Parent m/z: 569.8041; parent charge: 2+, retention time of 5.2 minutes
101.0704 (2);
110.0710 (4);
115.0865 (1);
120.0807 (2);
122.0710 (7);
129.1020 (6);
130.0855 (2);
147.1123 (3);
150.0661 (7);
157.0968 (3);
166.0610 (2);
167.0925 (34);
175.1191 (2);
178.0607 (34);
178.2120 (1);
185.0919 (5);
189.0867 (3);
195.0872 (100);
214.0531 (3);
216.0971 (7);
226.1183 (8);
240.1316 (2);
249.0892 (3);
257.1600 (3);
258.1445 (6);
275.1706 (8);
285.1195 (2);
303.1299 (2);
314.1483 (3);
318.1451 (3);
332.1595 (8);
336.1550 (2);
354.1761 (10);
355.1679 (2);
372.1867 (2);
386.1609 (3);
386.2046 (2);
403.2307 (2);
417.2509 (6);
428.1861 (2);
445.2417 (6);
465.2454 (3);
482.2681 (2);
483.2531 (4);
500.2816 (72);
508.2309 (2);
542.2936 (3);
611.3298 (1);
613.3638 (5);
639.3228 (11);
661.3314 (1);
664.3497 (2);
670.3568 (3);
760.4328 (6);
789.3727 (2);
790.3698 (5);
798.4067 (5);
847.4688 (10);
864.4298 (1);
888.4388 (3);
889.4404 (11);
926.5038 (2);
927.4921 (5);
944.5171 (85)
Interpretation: GHPSFLPQQK (99%)
Molecular formula: C52H79N15O14; Calculated monoisotopic mass: 1137.5931 Da; Error: +0.5 ppm; Explained intensity: 77%; Bonds covered: 8 of 9; Stretches of unproven order: G1-H2
Annotation: 195.09 [b2] | 944.52 [y8] | 500.28 [y4] | 167.09 [a2] | 639.32 [b6] | 847.47 [y7] | 354.18 [PQQ internal] | 332.16 [PSF internal] | 226.12 [PQ internal] | 275.17 [y2] | 760.43 [y6] | 258.14 [y2-NH3] | 445.24 [PSFL internal] | 129.10 [y1-H2O] | 613.36 [y5] | 927.49 [y8-NH3] | 185.09 [PS internal] | 483.25 [y4-NH3] | 110.07 [immonium H] | 314.15 [PSF-H2O internal] | 670.36 [PSFLPQ internal] | 147.11 [y1] | 257.16 [y2-H2O] | 157.10 [PS-CO internal] | 542.29 [PSFLP internal] | 926.50 [y8-H2O] | 386.20 [y3-NH3] | 508.23 [b5-H2O] | 130.09 [y1-NH3] | 482.27 [y4-H2O] | 403.23 [y3] | 120.08 [immonium F] | 101.07 [immonium Q] | 864.43 [b8] | 611.33 [a6]

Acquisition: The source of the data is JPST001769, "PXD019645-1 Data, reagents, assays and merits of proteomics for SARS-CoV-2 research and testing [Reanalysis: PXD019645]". Digestion was done with trypsin. Spectra from Orbitrap Fusion Lumos.